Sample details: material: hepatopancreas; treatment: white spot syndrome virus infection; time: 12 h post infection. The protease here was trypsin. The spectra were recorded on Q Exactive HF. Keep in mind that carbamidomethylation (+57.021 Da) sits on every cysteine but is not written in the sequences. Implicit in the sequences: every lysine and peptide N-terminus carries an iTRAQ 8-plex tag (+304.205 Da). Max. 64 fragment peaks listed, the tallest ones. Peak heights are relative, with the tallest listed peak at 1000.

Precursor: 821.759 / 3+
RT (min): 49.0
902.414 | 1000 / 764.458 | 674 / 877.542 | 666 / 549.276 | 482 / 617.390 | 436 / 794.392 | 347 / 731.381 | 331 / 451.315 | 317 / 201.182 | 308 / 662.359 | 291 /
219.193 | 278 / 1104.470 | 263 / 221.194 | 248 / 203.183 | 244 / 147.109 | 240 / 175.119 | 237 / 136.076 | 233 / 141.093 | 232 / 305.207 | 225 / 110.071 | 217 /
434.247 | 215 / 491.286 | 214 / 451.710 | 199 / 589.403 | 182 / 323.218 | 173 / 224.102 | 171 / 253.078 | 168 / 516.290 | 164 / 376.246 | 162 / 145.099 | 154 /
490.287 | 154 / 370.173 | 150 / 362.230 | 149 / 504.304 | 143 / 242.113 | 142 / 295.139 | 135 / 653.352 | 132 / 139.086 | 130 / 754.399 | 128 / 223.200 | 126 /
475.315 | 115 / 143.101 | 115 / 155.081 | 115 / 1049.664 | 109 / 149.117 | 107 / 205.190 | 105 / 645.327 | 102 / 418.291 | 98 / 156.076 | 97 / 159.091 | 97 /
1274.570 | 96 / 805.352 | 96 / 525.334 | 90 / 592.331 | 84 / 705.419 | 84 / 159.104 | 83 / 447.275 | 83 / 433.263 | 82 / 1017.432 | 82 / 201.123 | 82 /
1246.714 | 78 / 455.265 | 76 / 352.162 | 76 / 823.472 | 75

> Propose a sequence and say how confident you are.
{"AAGLFLPGSAGISDPCEGGNIR": 0.99}

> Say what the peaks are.
175.119 -> y(1)+, 516.290 -> y(5)+, 645.327 -> y(6)+, 805.352 -> y(7)+, 902.414 -> y(8)+, 451.710 -> y(8)++, 1017.432 -> y(9)+, 1104.470 -> y(10)+, 1274.570 -> y(12)+, 376.246 -> b(1)+, 504.304 -> b(3)+, 617.390 -> b(4)+, 764.458 -> b(5)+, 877.542 -> b(6)+, 1246.714 -> b(11)+, 224.102 -> internal PGS-H2O, 242.113 -> internal PGS, 370.173 -> internal PGSAG